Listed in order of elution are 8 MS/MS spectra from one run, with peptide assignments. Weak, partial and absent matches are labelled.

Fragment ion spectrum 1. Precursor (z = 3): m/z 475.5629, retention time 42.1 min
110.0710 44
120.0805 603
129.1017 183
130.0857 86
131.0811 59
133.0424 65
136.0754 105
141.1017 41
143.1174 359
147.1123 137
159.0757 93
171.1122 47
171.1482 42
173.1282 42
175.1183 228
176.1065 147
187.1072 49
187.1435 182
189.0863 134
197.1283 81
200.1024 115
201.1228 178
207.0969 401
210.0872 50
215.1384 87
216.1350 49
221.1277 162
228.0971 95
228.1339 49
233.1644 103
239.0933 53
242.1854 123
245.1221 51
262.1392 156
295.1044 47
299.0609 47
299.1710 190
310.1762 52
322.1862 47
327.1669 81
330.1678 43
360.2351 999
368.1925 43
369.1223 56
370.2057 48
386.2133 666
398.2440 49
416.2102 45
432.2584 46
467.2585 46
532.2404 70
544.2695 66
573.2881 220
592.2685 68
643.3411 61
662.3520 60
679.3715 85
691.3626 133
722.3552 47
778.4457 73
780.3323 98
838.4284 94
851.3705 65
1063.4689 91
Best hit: FTIDC(+57.02)SKPVDDK, probability 80% / another sequence or form, probability 20%
What each peak is: 120.0805 -> Imm-F; 129.1017 -> y1-H2O+; 130.0857 -> y1-NH3+; 133.0424 -> Imm-C(cam); 147.1123 -> y1+; 189.0863 -> y3++; 221.1277 -> a2+; 262.1392 -> y2+; 330.1678 -> int TID; 532.2404 -> y9++; 573.2881 -> y5+; 1063.4689 -> y9+

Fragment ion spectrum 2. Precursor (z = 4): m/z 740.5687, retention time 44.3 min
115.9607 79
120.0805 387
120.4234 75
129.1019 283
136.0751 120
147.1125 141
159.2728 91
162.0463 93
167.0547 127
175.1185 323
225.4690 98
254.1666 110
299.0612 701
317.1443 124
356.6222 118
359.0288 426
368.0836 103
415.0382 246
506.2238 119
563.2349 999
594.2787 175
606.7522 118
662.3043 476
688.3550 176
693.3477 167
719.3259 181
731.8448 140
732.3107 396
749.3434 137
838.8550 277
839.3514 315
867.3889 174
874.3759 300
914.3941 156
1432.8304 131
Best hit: FKGTC(+57.02)VSASNC(+57.02)ANVC(+57.02)H(+57.02)NEGFVGGNC(+57.02)R, probability 30% / FKGTC(+57.02)VSASNC(+57.02)ANVC(+57.02)HNE(+57.02)GFVGGNC(+57.02)R, probability 5% / another sequence or form, probability 65%
Too few site-determining ions to place the modification firmly.
What each peak is, assuming the first: 120.0805 -> Imm-F; 175.1185 -> y1+; 506.2238 -> y4+; 563.2349 -> y5+; 594.2787 -> b5+; 606.7522 -> b11++; 662.3043 -> y6+; 693.3477 -> b6+; 732.3107 -> y12++; 838.8550 -> y14++; 839.3514 -> y14++ isotope; 874.3759 -> y15++

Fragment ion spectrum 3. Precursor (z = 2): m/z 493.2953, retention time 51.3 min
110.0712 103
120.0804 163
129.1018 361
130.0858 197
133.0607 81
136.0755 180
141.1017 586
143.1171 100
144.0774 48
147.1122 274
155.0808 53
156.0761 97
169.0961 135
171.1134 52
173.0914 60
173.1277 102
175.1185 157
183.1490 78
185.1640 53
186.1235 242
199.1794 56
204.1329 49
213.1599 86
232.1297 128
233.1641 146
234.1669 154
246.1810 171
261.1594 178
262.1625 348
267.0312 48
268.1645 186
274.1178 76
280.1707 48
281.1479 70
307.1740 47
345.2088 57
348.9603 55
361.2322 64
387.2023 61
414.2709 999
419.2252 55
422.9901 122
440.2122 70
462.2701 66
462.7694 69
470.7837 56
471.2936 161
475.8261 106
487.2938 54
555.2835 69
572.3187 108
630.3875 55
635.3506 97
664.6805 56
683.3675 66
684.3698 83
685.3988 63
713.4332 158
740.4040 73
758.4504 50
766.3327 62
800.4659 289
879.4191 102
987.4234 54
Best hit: (+57.02)-KSWIPAVK, probability 85% / K(+57.02)SWIPAVK, probability 5%
Too few site-determining ions to place the modification firmly.
What each peak is, assuming the first: 129.1018 -> y1-H2O+; 130.0858 -> y1-NH3+; 147.1122 -> y1+; 186.1235 -> b1+; 246.1810 -> y2+; 268.1645 -> int PAV; 387.2023 -> int SWI; 414.2709 -> y4+; 572.3187 -> b4+; 713.4332 -> y6+; 740.4040 -> b6+; 800.4659 -> y7+

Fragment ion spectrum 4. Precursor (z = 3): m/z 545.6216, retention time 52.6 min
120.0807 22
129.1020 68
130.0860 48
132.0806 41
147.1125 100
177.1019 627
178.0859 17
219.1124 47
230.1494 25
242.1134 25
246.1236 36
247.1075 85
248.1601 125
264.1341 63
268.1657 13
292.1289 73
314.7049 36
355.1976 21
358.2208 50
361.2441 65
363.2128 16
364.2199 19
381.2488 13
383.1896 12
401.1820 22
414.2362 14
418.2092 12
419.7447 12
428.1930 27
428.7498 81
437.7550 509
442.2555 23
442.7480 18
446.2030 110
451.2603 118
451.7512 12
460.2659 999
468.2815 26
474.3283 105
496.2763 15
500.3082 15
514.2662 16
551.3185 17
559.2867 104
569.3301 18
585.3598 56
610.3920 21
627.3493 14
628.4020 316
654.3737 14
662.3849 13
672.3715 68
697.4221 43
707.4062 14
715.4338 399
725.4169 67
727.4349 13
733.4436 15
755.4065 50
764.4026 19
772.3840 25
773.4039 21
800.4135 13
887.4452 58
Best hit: DVDPTGERTFGVLTK, probability 20% / (+57.02)-KGLTAEDVNEAFRK, probability 10% / another sequence or form, probability 70%
The fragments do not clearly separate these candidates.
What each peak is, assuming the first: 120.0807 -> Imm-F; 129.1020 -> y1-H2O+; 130.0860 -> y1-NH3+; 147.1125 -> y1+; 230.1494 -> y2-H2O+; 248.1601 -> y2+; 361.2441 -> y3+; 500.3082 -> y5-NH3+

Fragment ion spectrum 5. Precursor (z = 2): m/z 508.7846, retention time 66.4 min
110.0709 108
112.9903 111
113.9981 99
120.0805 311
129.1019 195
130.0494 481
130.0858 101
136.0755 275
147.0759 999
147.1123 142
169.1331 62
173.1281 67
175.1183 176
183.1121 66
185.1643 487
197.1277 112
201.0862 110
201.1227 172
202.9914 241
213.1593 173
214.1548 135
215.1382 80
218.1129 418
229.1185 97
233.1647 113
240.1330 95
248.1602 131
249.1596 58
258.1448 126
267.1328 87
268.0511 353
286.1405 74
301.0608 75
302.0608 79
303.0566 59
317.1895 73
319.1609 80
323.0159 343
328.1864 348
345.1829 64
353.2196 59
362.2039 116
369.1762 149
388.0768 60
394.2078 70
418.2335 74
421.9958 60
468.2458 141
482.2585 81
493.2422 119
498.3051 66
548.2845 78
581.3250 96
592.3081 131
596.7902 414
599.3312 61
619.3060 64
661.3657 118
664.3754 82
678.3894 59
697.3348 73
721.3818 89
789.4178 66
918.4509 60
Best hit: LVDIGTVTAQ, probability 99%
What each peak is: 130.0494 -> y1-NH3+; 147.0759 -> y1+; 185.1643 -> a2+; 201.0862 -> y2-NH3+; 213.1593 -> b2+; 218.1129 -> y2+; 240.1330 -> int GTV-H2O; 258.1448 -> int GTV; 286.1405 -> int DIG; 319.1609 -> y3+; 328.1864 -> b3+; 418.2335 -> y4+; 581.3250 -> b6-H2O+

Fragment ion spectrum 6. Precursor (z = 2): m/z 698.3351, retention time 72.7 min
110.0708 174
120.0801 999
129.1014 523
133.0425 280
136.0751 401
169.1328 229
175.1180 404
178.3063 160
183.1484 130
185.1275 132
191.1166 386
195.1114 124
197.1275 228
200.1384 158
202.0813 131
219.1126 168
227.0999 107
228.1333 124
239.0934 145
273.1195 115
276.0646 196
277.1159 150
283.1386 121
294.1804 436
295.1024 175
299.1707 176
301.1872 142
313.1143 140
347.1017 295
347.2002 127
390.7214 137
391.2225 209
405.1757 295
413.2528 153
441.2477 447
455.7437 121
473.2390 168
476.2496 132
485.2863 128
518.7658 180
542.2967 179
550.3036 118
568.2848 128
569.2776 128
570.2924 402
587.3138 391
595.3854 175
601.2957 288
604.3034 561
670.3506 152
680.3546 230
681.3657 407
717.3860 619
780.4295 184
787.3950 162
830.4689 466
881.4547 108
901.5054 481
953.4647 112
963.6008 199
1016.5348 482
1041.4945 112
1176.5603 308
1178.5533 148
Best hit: AFC(+57.02)DALIQETAR selected as M+1, probability 90%
What each peak is: 120.0801 -> Imm-F; 133.0425 -> Imm-C(cam); 175.1180 -> y1+; 191.1166 -> a2+; 219.1126 -> b2+; 347.1017 -> int C(+57.02)DA; 347.2002 -> y3+; 476.2496 -> y4+; 604.3034 -> y5+; 717.3860 -> y6+; 830.4689 -> y7+; 901.5054 -> y8+; 1016.5348 -> y9+; 1176.5603 -> y10+

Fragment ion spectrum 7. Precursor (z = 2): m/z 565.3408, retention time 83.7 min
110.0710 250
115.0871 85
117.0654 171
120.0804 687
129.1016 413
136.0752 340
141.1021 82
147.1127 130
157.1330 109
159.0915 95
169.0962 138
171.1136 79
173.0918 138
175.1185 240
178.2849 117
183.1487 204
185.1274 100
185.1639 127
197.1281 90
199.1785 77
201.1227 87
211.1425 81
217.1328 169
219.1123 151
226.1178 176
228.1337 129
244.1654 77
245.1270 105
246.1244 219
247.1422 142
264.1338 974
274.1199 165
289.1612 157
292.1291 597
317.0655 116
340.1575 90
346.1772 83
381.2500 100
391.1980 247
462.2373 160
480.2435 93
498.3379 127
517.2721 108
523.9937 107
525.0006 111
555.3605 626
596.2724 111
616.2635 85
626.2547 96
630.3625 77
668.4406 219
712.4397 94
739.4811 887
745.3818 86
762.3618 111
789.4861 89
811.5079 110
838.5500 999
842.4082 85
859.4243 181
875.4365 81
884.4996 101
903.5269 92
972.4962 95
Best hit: (+57.02)-SFVALPVIAR, probability 70% / another sequence or form, probability 30%
What each peak is: 117.0654 -> a1+; 120.0804 -> Imm-F; 157.1330 -> int AL-CO; 171.1136 -> int VA; 175.1185 -> y1+; 183.1487 -> int LP-CO; 185.1274 -> int AL; 197.1281 -> int PV; 211.1425 -> int LP; 247.1422 -> int FV; 264.1338 -> a2+; 274.1199 -> b2-H2O+; 292.1291 -> b2+; 381.2500 -> int VALP; 391.1980 -> b3+; 462.2373 -> b4+; 555.3605 -> y5+; 668.4406 -> y6+; 739.4811 -> y7+; 838.5500 -> y8+

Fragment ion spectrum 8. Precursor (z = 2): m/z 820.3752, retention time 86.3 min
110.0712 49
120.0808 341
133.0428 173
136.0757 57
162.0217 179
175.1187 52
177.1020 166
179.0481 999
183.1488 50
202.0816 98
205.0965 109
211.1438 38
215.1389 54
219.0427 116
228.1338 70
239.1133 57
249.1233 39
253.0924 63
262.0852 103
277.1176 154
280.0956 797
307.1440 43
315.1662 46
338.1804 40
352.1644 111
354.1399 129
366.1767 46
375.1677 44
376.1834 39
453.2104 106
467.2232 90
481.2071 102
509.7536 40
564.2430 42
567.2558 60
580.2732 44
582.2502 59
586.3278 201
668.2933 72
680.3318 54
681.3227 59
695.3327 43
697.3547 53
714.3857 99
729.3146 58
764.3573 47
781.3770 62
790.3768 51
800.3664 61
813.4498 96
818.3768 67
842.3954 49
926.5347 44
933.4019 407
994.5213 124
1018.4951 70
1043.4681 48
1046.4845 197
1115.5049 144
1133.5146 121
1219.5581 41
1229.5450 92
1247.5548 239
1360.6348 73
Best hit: GFFEVTHDISNLTC(+57.02), probability 99%
What each peak is: 110.0712 -> Imm-H; 120.0808 -> Imm-F; 133.0428 -> Imm-C(cam); 177.1020 -> a2+; 179.0481 -> y1+; 202.0816 -> int SN; 205.0965 -> b2+; 215.1389 -> int LT; 228.1338 -> int NL; 239.1133 -> int TH; 249.1233 -> int FE-CO; 253.0924 -> int HD; 262.0852 -> y2-H2O+; 277.1176 -> int FE; 280.0956 -> y2+; 315.1662 -> int ISN; 338.1804 -> int VTH; 352.1644 -> b3+; 354.1399 -> int THD; 366.1767 -> int HDI; 375.1677 -> y3-H2O+; 376.1834 -> int FEV; 453.2104 -> a4+; 467.2232 -> int EVTH; 481.2071 -> b4+; 567.2558 -> b10++; 580.2732 -> b5+; 681.3227 -> b6+; 800.3664 -> b7-H2O+; 818.3768 -> b7+; 933.4019 -> b8+; 1018.4951 -> a9+; 1046.4845 -> b9+; 1115.5049 -> b10-H2O+; 1133.5146 -> b10+; 1219.5581 -> a11+; 1229.5450 -> b11-H2O+; 1247.5548 -> b11+; 1360.6348 -> b12+

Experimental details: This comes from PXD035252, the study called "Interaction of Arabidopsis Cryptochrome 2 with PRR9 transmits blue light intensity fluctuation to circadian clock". Derived from Arabidopsis thaliana. The study asks how blue light intensity reaches the Arabidopsis circadian clock, showing that CRY2 binds the clock protein PRR9 and limits its phosphorylation. Immunoprecipitation-mass spectrometry of PRR9-GFP from blue-light-exposed transgenic seedlings, in biological replicates, was used to map in vivo PRR9 phosphorylation sites. Experimental condition: genotype: PRR9:PRR9-GFP transgenic; material: seedlings; treatment: blue light 40 µmol m-2 s-1; time: 5 h blue light from ZT0 (ZT5); medium: MS medium with 3% sucrose; extract: GFP-Trap immunoprecipitation of PRR9-GFP, on-bead trypsin digest. Digestion enzyme: trypsin. Instrument and fragmentation method: Orbitrap Fusion Lumos, HCD.